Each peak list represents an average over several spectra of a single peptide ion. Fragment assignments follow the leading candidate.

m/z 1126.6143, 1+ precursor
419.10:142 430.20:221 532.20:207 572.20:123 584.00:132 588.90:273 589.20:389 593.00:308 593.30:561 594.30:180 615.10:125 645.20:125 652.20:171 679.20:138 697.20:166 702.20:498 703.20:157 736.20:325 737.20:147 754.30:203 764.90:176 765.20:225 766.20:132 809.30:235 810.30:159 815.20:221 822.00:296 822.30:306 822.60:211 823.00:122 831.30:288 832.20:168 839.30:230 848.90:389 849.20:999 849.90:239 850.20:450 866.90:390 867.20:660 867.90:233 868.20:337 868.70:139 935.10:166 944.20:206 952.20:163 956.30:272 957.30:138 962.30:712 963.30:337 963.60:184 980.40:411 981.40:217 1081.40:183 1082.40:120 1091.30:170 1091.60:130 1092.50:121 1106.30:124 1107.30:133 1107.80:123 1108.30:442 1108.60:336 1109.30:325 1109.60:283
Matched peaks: y4 430.20, y5 593.30, y5 M+1 594.30, b6-H2O 679.20, b6 697.20, b7-H2O 736.20, b7-H2O M+1 737.20, b7 754.30, y7 809.30, y7 M+1 810.30, a8 839.30, b8-H2O 849.20, b8 867.20, y8 956.30, y8 M+1 957.30, b9-H2O 962.30, b9-H2O M+1 963.30, b9 980.40, b9 M+1 981.40, prec-H2O 1108.60
Peptide candidates: {"GIFSEYGLLK": 0.99}
Elemental formula: C54H83N11O15; Monoisotopic mass: 1125.6070 Da; Intensity explained: 40%; Cleavages seen: 7 of 9; Species: Escherichia coli; Residues the ladder does not order: G1-I2, S4-E5

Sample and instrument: Sample from Escherichia coli. Fragmentation used: CID. The fragment scans are low resolution (about ±0.5 m/z).